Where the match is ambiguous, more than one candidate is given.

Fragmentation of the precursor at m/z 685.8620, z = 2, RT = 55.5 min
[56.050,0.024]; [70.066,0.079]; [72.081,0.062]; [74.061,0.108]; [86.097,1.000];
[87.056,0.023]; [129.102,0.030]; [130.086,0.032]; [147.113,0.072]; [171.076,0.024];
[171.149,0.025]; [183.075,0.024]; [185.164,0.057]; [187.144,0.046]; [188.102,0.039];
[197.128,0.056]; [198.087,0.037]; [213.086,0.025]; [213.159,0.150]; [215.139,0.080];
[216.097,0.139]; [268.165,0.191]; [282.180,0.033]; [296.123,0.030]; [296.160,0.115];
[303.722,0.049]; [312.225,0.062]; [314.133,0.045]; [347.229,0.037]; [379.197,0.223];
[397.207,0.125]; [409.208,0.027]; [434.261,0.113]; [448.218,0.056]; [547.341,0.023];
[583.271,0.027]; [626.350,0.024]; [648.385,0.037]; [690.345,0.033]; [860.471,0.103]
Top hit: [Gln->pyro-Glu]-QAITNPDTISSIK (confident)
Elemental formula: C59H99N15O22 | Bonds covered: 9 of 12 | Source protein: Chaperone protein DnaK (dnaK, A0ABN9YJH5) | Protein positions: 56-68 | Order not fixed by the main ion series: Q1-A2, P6-D7, S11-I12
Explained peaks: [(70.066, "immonium P"), (74.061, "immonium T"), (86.097, "immonium L/I"), (87.056, "immonium N"), (129.102, "y1-H2O"), (130.086, "y1-NH3"), (147.113, "y1"), (183.075, "b2"), (187.144, "internal IT-CO"), (188.102, "internal TN-CO"), (197.128, "internal IT-H2O"), (198.087, "internal TN-H2O"), (213.086, "internal PD"), (215.139, "internal IT"), (216.097, "internal TN"), (268.165, "a3"), (296.123, "internal PDT-H2O"), (296.160, "b3"), (314.133, "internal PDT"), (347.229, "y3"), (379.197, "b4-H2O"), (397.207, "b4"), (434.261, "y4"), (547.341, "y5"), (648.385, "y6"), (860.471, "y8")]

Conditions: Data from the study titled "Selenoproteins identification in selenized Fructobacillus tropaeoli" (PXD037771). Origin (species): Fructobacillus tropaeoli. Sample details: strain: CRL 2034; material: cell-free extract; medium: MRSf; time: 24 h growth; extract: size-exclusion chromatography selenium peak fraction, trypsin digest. Proteins were digested with trypsin. How were the spectra acquired? On Q Exactive HF, using HCD.